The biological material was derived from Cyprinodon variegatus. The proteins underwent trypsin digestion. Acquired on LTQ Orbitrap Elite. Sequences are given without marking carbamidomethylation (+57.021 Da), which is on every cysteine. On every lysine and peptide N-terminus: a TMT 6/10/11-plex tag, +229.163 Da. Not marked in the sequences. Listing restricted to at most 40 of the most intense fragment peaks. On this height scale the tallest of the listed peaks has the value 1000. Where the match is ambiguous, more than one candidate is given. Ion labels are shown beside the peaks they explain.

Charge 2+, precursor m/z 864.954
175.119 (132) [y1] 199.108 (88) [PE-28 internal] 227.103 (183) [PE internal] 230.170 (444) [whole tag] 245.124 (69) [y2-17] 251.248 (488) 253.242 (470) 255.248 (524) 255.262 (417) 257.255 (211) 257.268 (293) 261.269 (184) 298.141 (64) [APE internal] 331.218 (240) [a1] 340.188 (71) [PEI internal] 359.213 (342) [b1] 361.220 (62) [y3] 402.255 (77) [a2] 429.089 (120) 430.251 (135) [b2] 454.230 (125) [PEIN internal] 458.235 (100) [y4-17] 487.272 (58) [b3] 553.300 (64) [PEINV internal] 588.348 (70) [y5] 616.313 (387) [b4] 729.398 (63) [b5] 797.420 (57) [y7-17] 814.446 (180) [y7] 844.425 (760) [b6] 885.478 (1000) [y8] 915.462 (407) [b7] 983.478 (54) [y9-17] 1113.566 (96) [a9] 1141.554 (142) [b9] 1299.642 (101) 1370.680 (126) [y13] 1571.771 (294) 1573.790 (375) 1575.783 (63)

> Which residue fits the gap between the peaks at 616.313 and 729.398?
The spacing comes out at 113.085. That corresponds to leucine or isoleucine (L/I), residue mass 113.084.

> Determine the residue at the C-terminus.
The residue is arginine (R).

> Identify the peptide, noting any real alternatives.
EAGEIDAPEINVSR
Confidence in the match: 99%